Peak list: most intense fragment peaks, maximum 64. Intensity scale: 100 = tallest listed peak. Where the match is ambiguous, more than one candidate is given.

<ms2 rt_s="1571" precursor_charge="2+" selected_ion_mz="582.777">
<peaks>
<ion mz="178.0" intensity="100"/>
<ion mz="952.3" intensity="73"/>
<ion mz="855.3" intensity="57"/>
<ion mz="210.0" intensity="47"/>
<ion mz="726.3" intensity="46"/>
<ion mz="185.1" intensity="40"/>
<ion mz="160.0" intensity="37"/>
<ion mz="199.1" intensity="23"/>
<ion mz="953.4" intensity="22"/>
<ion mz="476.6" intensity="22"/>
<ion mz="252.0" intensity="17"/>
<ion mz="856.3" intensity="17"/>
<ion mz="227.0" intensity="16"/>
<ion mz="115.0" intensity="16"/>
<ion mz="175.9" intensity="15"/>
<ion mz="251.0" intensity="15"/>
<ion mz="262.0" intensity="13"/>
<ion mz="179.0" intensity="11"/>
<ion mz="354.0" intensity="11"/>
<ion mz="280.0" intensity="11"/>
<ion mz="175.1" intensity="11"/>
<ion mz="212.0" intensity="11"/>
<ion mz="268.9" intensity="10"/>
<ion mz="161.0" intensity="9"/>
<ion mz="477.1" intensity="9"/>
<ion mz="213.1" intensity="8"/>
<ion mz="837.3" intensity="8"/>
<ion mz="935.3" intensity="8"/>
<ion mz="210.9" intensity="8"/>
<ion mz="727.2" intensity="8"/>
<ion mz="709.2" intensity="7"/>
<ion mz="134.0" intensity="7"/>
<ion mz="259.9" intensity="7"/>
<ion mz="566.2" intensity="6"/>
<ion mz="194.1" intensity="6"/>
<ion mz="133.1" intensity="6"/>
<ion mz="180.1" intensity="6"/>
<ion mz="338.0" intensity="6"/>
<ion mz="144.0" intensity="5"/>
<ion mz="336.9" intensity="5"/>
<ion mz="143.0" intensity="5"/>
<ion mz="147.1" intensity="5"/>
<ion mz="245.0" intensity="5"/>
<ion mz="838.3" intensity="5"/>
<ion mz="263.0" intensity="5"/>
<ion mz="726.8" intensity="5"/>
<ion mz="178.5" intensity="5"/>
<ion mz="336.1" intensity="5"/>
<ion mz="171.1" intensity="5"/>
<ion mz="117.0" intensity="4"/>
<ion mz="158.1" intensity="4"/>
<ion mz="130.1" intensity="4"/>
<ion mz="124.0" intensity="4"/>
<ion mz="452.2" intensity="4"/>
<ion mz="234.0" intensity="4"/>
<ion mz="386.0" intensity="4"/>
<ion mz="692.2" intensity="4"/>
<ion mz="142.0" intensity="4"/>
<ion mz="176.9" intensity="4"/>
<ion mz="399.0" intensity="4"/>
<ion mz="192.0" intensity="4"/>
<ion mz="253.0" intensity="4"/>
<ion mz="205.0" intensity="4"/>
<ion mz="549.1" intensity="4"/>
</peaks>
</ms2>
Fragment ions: y1 at 175.1; y2 at 338.0; y3 at 452.2; y4 at 566.2; y5 at 726.3; y6 at 855.3; y7 at 952.3; y7(2+) at 476.6; y1-NH3 at 158.1; y5-NH3 at 709.2; y6-H2O at 837.3; y7-NH3 at 935.3; a2 at 185.1; y6+i at 856.3; y7+i at 953.4
Sequences that fit:
#1 IVPEC(+57.02)NNYR: confident, 99%
Modified residues: carbamidomethylation on C5 | Calculated mass: 1163.5393 Da | Explained intensity: 38% | Backbone bonds with an ion: 7 of 8 | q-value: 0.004 | Neutral mass: 1163.539 Da | Residues the ladder does not order: I1-V2

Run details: The peptides result from digestion with trypsin. The fragmentation method was HCD. Low-resolution MS/MS; allow 0.5 m/z on fragment masses.